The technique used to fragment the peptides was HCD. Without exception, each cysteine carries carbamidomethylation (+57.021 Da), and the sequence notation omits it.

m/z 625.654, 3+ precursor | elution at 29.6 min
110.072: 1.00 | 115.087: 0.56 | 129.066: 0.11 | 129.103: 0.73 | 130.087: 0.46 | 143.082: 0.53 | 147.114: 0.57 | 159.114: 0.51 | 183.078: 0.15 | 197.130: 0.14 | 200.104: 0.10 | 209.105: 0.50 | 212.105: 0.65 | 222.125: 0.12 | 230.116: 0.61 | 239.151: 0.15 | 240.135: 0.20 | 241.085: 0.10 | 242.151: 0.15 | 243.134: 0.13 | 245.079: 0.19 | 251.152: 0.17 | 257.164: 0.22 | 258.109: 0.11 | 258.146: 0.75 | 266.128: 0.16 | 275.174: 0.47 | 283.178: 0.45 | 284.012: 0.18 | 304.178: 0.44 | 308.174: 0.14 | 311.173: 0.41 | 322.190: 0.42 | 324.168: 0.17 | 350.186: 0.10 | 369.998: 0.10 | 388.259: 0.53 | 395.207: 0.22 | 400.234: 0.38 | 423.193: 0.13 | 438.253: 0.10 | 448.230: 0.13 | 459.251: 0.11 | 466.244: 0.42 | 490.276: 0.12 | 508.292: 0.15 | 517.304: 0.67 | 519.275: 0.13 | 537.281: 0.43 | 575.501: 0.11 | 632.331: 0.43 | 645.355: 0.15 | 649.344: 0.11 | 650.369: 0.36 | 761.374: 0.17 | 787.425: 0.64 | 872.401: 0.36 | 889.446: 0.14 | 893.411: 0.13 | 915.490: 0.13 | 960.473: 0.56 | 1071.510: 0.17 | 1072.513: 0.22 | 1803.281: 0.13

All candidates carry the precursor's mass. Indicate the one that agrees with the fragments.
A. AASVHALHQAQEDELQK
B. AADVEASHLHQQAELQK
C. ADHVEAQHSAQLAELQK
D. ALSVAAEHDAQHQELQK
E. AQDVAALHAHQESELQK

A, peptide AASVHALHQAQEDELQK. Matched fragment ions of the b and y series: 14 for A, 6 for B, 6 for C, 5 for D and 5 for E.

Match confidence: very strong, 99%
Ions assigned: 110.072 (imm(H)), 258.146 (y2-NH3), 129.103 (y1-H2O), 517.304 (y4), 212.105 (b3-H2O), 787.425 (b8), 230.116 (b3), 147.114 (y1), 960.473 (y8), 115.087 (a2), 388.259 (y3), 143.082 (b2), 209.105 (internal-HA), 275.174 (y2), 130.087 (y1-NH3), 537.281 (b6), 632.331 (y5), 466.244 (b5), 322.190 (internal-HAL), 311.173 (b4-H2O), 650.369 (b7), 872.401 (y7-NH3), 1072.513 (y9-NH3 M+1), 257.164 (y2-H2O), 395.207 (internal-ASVH), 245.079 (internal-ED), 1071.510 (y9-NH3), 251.152 (internal-LH), 761.374 (y6), 324.168 (internal-SVH), 266.128 (internal-HQ), 242.151 (internal-LQ), 308.174 (internal-VHA), 915.490 (b9), 243.134 (internal-EL), 519.275 (b6-H2O), 448.230 (b5-H2O), 459.251 (internal-HALH), 258.109 (internal-QE), 438.253 (a5), 200.104 (internal-QA)